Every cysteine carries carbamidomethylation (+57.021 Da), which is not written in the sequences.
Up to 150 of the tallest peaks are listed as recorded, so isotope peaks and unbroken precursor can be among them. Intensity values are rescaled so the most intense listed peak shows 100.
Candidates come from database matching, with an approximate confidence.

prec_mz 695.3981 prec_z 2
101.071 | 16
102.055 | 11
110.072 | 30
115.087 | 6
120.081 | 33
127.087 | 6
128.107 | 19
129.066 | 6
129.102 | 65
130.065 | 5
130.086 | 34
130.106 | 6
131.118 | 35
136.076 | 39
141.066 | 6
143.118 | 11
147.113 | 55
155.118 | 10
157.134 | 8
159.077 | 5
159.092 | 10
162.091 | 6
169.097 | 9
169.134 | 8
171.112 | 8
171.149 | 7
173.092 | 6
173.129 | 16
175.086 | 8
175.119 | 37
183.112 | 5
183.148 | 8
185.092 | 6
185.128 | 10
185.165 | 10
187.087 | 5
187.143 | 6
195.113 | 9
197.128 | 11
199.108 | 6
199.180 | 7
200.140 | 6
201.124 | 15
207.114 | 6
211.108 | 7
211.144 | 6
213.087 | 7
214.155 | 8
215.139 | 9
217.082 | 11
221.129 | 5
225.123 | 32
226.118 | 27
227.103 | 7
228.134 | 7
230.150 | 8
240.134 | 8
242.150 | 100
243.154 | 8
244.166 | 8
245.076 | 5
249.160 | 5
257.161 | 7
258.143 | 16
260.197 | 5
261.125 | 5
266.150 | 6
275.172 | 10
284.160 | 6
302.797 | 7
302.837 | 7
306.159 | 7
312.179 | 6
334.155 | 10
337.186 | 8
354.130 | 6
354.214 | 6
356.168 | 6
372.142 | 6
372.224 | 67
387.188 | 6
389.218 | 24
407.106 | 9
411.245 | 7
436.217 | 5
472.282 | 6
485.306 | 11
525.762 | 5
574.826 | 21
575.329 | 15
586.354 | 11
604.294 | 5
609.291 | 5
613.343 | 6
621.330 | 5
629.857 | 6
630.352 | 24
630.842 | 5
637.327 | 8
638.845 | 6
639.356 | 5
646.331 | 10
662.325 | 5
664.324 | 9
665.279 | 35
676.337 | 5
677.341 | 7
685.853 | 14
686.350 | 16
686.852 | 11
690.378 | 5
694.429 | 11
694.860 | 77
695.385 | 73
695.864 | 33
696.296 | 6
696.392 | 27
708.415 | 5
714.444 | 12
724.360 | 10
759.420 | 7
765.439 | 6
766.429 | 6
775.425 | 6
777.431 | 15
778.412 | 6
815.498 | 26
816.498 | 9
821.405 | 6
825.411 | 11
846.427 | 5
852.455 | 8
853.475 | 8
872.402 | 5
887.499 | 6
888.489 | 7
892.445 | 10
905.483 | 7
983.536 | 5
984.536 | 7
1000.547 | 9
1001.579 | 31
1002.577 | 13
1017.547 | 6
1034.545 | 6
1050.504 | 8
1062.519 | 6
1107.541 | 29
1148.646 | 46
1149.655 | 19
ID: LQFWTKTLPQK (confident, 99%)
Mods: none | Elemental formula: C67H104N16O16 | Monoisotopic mass: 1388.7816 Da | Mass error: +0.0 ppm | Cleavages seen: 9 of 10 | Neutral mass: 1388.782 Da | Stretches of unproven order: L1-Q2
Matched peaks: 101.071: imm Q; 120.081: imm F; 129.102: y1-H2O; 130.086: y1-NH3; 130.106: y1-H2O isotope; 147.113: y1; 159.092: imm W; 183.148: internal LP-CO; 187.143: internal TL-CO; 197.128: internal TL-H2O; 211.144: internal LP; 214.155: a2; 215.139: internal TL; 225.123: b2-NH3; 226.118: internal PQ; 230.150: internal TK; 242.150: b2; 243.154: b2 isotope; 257.161: y2-H2O; 258.143: y2-NH3; 275.172: y2; 306.159: internal FW-CO; 334.155: internal FW; 354.214: y3-H2O; 372.224: y3; 389.218: b3; 485.306: y4; 574.826: y9(2+); 575.329: y9(2+) isotope; 586.354: y5; 613.343: b10-H2O(2+); 629.857: y10-H2O(2+); 676.337: b5; 714.444: y6; 815.498: y7; 816.498: y7 isotope; 905.483: b7; 1001.579: y8; 1002.577: y8 isotope; 1148.646: y9; 1149.655: y9 isotope

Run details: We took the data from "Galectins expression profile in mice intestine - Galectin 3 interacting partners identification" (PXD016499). Species sampled: Mus musculus. Sample details: strain: C57BL/6; material: jejunum enterocytes. The proteins were cleaved with trypsin. The experiment used HCD for fragmentation.